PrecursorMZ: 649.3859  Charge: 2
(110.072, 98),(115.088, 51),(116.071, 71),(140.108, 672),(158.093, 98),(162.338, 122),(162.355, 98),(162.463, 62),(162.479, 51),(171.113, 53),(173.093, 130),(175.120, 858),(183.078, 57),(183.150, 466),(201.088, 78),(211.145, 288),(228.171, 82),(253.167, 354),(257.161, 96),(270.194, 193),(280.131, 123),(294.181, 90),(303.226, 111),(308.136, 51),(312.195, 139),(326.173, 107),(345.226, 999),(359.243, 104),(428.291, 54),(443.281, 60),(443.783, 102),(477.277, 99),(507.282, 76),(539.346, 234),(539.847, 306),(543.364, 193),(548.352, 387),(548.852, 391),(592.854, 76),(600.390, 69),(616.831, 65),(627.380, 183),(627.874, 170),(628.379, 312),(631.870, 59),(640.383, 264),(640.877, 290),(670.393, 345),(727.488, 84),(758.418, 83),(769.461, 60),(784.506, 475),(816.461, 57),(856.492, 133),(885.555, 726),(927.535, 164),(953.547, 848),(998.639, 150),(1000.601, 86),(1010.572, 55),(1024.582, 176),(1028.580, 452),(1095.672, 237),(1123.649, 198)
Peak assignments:
- 345.226: y3
- 175.120: y1
- 953.547: b9
- 183.150: int PL-CO
- 1028.580: y10
- 253.167: b2-NH3
- 670.393: y6
- 628.379: b6
- 640.877: prec-NH3²⁺
- 211.145: int PL
- 640.383: prec-H2O²⁺
- 1123.649: b11
- 270.194: b2
- 1024.582: b10
- 927.535: y9
- 856.492: y8
- 173.093: int TA
- 326.173: int PLD
- 477.277: b9²⁺
- 158.093: y1-NH3
- 257.161: y2-NH3
- 600.390: a6
- 769.461: y7
- 1010.572: y10-H2O
- 171.113: int AV
Putative peptide: LRTASVPLDAVR (99%)
Modifications: none; Error: +4.5 ppm; Cleavages seen: 8 of 11; Protein match: Large ribosomal subunit protein mL38 (MRPL38, Q96DV4); Protein positions: 125-136; Neutral mass: 1296.757 Da; Order not shown by the fragments: L1-R2, P7-D9

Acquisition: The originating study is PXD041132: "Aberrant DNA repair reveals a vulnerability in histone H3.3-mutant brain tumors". Species of origin: Homo sapiens. Sample details: strain: U2OS; material: cells (histone gel bands from total extract). Digestion of the proteins employed trypsin. Recorded with HCD fragmentation (instrument: Q Exactive HF).